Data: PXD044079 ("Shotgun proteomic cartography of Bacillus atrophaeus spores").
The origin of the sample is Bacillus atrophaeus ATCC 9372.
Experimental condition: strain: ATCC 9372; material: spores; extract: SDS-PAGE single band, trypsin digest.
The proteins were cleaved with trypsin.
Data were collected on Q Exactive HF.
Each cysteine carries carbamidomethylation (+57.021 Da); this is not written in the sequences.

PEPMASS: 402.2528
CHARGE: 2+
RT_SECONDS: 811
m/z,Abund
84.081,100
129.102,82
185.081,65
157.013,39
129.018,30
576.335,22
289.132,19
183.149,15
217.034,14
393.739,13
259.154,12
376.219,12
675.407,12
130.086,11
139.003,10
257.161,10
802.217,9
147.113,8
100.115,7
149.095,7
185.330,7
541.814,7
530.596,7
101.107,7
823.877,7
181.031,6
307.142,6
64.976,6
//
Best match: KVSLTQK, 98%
PTMs: none
Chemical formula: C35H66N10O11
Monoisotopic mass: 802.4913 Da
Precursor error: -0.3 ppm
Protein: ABC transporter domain-containing protein (BATR1942_20275, A0ABM5M4A2)
Protein positions: 132-138
Observed mass: 802.491 Da
Matched peaks: 84.081: Imm-K-NH3 | 129.102: y(1)-H2O | 576.335: y(5) | 393.739: precursor-NH3^2 | 376.219: y(3) | 675.407: y(6) | 130.086: y(1)-NH3 | 257.161: y(2)-H2O | 147.113: y(1) | 101.107: a(1)